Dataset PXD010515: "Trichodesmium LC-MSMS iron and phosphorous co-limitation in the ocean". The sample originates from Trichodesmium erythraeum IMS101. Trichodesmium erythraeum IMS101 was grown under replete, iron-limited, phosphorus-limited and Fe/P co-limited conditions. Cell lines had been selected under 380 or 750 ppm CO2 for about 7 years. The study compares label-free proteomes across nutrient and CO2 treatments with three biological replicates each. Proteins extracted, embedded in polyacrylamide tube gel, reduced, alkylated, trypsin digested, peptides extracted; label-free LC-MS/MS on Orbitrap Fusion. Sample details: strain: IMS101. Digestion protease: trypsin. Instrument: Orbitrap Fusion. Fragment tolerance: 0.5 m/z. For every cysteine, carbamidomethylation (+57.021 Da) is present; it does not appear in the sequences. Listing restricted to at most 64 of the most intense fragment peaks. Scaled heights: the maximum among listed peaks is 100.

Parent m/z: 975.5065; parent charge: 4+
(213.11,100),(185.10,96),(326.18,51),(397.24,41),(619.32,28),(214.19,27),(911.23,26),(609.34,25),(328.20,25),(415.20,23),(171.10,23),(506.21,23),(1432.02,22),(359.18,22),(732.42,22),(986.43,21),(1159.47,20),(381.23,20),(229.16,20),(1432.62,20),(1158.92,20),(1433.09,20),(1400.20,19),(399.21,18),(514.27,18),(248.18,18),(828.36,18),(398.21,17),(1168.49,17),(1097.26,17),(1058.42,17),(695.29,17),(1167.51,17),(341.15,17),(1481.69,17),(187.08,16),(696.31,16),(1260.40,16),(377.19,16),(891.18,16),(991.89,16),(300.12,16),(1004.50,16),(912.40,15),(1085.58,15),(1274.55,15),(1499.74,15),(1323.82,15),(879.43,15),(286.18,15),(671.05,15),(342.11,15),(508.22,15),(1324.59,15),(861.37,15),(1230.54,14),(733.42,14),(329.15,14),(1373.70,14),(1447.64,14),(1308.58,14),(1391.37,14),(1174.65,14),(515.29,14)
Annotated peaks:
m/z 248.18: y2
m/z 377.19: y3
m/z 506.21: y4
m/z 619.32: y5
m/z 732.42: y6
m/z 1174.65: y10
m/z 1167.51: y20^2+
m/z 1323.82: y23^2+
m/z 1481.69: y26^2+
m/z 213.11: b2
m/z 326.18: b3
m/z 359.18: y3-H2O
m/z 185.10: a2
m/z 397.24: a4
Assignment: LVLVSVVEVVSEGQKPFHPEM(+15.99)TSSETVNQLLEETK
Conf.: strong
Modifications: oxidation on M21 | Mass error: +1.2 ppm | Taxon: Trichodesmium erythraeum | Neutral mass: 3897.997 Da